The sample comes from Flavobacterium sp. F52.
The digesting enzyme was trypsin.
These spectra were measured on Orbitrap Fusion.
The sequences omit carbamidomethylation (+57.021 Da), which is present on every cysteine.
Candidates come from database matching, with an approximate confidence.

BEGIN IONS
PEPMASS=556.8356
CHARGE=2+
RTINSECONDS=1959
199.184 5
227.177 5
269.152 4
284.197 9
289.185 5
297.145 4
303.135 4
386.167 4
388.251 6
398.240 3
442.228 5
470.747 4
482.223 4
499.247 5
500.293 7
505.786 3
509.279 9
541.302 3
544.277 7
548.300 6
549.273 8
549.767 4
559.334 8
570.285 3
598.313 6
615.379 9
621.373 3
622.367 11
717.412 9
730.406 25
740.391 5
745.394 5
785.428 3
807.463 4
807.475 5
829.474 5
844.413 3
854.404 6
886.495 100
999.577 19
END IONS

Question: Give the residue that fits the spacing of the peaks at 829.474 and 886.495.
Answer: Gap 57.021: glycine (G), residue mass 57.021.

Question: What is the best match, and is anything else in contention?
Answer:
1. ILGVDNIVAAK (confidence 0.99)

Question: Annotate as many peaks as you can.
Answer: b2 = 227.18 | b3 = 284.20 | y3 = 289.19 | GVDN internal = 386.17 | y4 = 388.25 | NIVA internal = 398.24 | VDNI internal = 442.23 | y10 2+ = 500.29 | y6 = 615.38 | y7 = 730.41 | b8-NH3 = 807.46 | y8 = 829.47 | y9 = 886.50 | y10 = 999.58

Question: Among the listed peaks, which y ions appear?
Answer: y3, y4, y6, y7, y8, y9 and y10.

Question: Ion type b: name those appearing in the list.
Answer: b2 and b3.